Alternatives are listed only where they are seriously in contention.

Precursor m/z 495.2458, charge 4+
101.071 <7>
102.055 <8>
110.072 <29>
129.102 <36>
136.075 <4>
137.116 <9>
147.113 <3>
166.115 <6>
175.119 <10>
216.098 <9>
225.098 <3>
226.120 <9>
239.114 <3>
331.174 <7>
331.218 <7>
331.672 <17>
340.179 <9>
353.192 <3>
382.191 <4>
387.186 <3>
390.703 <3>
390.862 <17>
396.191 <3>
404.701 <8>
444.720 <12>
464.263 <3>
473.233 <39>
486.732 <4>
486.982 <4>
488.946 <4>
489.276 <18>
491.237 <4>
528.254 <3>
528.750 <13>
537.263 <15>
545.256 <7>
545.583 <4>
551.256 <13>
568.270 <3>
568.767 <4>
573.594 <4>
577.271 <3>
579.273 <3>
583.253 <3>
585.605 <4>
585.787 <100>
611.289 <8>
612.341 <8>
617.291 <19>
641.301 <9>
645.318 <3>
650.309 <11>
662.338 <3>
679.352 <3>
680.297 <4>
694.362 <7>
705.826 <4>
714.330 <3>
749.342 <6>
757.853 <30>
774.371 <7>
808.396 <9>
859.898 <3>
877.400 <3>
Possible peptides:
1. KPTHSQEPQGPEAMERR - almost certain
Molecular formula: C81H132N28O28S
Backbone bonds with an ion: 13 of 16
Protein match: DNA-directed RNA polymerase I subunit RPA1 (POLR1A, O95602)
Protein positions: 1485-1501
Species: Homo sapiens
Measured neutral mass: 1976.954 Da
Order not fixed by the main ion series: P2-T3, A13-E15
Peaks accounted for: 175.12 y1 | 331.22 y2 | 166.12 y2++ | 662.34 y5 | 331.67 y5++ | 396.19 y6++ | 444.72 y7++ | 473.23 y8++ | 537.26 y9++ | 585.79 y10++ | 390.86 y10+++ | 650.31 y11++ | 714.33 y12++ | 757.85 y13++ | 551.26 y14+++ | 617.29 y16+++ | 464.26 b4 | 679.35 b6 | 340.18 b6++ | 808.40 b7 | 404.70 b7++ | 645.32 y5-NH3 | 387.19 y6-H2O++ | 528.25 y9-H2O++ | 528.75 y9-NH3++ | 577.27 y10-NH3++ | 641.30 y11-H2O++ | 705.83 y12-NH3++ | 749.34 y13-NH3++ | 331.17 b6-H2O++ | 216.10 internal-SQ | 225.10 internal-HS | 226.12 internal-PQ | 239.11 internal-TH | 680.30 internal-PTHSQE | 101.07 imm. Q | 102.06 imm. E | 110.07 imm. H

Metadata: The origin of the sample is Homo sapiens. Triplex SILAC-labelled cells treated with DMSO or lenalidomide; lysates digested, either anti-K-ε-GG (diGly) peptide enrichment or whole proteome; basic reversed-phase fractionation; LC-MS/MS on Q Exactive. Conditions of this sample: extract: whole proteome; method: triplex SILAC (light/medium/heavy), basic reversed-phase fractionation, Q Exactive; silac mix: light DMSO, medium lenalidomide 1 uM, heavy lenalidomide 10 uM; fraction: 08. The protein sample was treated with trypsin for digestion. Fragmented by HCD.